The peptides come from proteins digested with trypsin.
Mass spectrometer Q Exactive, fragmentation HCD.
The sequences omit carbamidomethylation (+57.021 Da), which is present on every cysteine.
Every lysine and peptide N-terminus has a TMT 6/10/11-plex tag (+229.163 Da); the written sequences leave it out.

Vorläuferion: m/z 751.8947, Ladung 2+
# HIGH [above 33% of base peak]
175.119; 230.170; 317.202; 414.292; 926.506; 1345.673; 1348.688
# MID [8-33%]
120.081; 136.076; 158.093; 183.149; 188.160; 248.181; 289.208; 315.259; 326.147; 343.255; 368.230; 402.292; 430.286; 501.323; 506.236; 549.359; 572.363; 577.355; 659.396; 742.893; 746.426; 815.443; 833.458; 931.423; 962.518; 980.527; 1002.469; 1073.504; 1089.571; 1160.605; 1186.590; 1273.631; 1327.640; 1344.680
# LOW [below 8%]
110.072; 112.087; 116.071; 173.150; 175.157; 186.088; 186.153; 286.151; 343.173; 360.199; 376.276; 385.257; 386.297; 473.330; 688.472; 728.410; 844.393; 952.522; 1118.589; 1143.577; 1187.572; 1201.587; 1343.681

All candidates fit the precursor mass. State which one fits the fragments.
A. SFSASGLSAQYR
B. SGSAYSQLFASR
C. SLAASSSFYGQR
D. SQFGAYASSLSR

C. b and y ions matched to peaks: 3 for A, 3 for B, 15 for C and 3 for D.

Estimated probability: 0.99
Matched peaks: 112.087 (imm(R-NH3)), 120.081 (imm(F)), 136.076 (imm(Y)), 158.093 (y1-NH3), 175.119 (y1), 186.088 (internal GQ), 230.170 (tag ion), 286.151 (y2-NH3), 289.208 (a1), 317.202 (b1), 343.173 (y3-NH3), 360.199 (y3), 402.292 (a2), 430.286 (b2), 473.330 (a3), 501.323 (b3), 506.236 (y4-NH3), 572.363 (b4), 659.396 (b5), 728.410 (b6-H2O), 742.893 (prec-H2O²⁺), 746.426 (b6), 815.443 (b7-H2O), 833.458 (b7), 844.393 (y7), 931.423 (y8), 962.518 (b8-H2O), 980.527 (b8), 1002.469 (y9), 1073.504 (y10), 1186.590 (y11)